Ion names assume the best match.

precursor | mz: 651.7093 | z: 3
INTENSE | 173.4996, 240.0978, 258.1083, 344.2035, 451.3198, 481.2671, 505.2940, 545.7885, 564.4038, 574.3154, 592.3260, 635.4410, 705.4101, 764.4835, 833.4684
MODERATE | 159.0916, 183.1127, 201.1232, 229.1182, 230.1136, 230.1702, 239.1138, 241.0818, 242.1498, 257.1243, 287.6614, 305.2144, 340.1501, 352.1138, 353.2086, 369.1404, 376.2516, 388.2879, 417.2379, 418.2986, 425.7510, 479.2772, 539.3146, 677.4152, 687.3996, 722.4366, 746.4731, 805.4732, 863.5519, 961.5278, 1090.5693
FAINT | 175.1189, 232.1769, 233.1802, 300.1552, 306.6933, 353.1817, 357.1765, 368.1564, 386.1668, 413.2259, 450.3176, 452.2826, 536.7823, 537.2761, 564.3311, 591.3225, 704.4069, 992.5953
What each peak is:
- y1 +K[TMTpro], 451.3198
- y2 +L, 564.4038
- y3 +A, 635.4410
- y4 +E, 764.4835
- y5 +V, 863.5519
- y6 +E, 992.5953
- b1 +[TMTpro]-A, 376.2516
- b2 +E, 505.2940
- b3 +S, 592.3260
- b4 +L, 705.4101
- b5 +Q, 833.4684
- b6 +Q, 961.5278
- b7 +E, 1090.5693
- y4-H2O, 746.4731
- b3-H2O, 574.3154
- b4-H2O, 687.3996
- a3, 564.3311
- a4, 677.4152
- a5, 805.4732
- int. SL-H2O, 183.1127
- int. SL, 201.1232
- int. EV, 229.1182
- int. QE-CO, 230.1136
- int. QE-H2O, 240.0978
- int. LQ, 242.1498
- int. QQ, 257.1243
- int. QE, 258.1083
- int. VEA, 300.1552
- int. QEV, 357.1765
- int. QQE-H2O, 368.1564
- int. QQE, 386.1668
- cleaved tag, 305.2144
Sequence: [TMTpro]-AESLQQEVEALK[TMTpro]
Match confidence: 0.99
Elemental formula: C73[13C]14H147N17[15N]4O28; Calculated mass: 1952.1076 Da; Error: -0.8 ppm; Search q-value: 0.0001; Observed mass: 1952.106 Da; Stretches of unproven order: none

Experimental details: Sample organism: Rattus norvegicus. Sample details: material: whole brain. The digesting enzyme was trypsin. Setup: Orbitrap Fusion, HCD.